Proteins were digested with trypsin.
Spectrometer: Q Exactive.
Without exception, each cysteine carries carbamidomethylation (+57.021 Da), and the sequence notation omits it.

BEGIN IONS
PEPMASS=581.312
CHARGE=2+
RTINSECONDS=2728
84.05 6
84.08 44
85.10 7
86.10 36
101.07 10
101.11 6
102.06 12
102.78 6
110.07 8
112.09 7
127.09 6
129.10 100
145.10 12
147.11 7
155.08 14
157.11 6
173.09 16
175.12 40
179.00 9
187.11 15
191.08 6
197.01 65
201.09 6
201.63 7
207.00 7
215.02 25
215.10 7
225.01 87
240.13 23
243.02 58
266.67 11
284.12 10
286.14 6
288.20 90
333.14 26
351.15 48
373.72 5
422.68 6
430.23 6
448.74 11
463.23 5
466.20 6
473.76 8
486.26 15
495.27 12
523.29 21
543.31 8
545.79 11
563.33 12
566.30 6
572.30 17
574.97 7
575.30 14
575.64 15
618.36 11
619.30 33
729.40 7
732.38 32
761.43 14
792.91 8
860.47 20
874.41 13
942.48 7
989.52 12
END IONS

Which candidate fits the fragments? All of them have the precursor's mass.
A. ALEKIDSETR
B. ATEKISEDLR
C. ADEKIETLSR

ATEKISEDLR, listed as B. Series b and y, matched ions: 2 for A, 12 for B and 2 for C.

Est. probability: 99%
Peak identities:
- y2+, 288.20
- immonium K-NH3, 84.08
- y1+, 175.12
- immonium L/I, 86.10
- y5+, 619.30
- y6+, 732.38
- y7+, 860.47
- precursor-H2O++, 572.30
- b2+, 173.09
- y8-H2O++, 486.26
- b2-H2O+, 155.08
- b8+, 874.41
- immonium E, 102.06
- a2+, 145.10
- y8+, 989.52
- y8++, 495.27
- y9++, 545.79
- b3-H2O+, 284.12
- b5+, 543.31
- immonium R-NH3, 112.09
- immonium K, 101.11
- y1-H2O+, 157.11
- b4+, 430.23
- immonium E-H2O, 84.05